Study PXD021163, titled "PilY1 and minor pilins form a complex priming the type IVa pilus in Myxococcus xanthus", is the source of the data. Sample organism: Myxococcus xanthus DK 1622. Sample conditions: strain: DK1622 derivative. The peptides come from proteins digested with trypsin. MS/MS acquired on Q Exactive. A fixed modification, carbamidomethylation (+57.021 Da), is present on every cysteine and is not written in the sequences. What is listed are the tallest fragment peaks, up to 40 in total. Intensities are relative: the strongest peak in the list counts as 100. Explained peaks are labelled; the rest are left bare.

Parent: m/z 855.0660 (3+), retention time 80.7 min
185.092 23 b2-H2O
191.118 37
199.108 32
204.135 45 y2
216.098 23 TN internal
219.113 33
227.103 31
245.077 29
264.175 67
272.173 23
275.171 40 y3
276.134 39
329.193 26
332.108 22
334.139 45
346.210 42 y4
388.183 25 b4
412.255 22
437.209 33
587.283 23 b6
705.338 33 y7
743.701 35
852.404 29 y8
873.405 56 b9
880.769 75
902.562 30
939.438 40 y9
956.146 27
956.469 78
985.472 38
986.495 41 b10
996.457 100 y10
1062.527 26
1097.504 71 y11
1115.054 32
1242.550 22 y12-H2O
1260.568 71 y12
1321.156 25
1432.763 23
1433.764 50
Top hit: TTNAQASQALMSVYTGSFNNMAAGK
Posterior probability: 0.99
Also possible: -
PTMs: none; Mass error: -3.2 ppm; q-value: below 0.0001; Taxon: Myxococcus xanthus; Observed mass: 2562.176 Da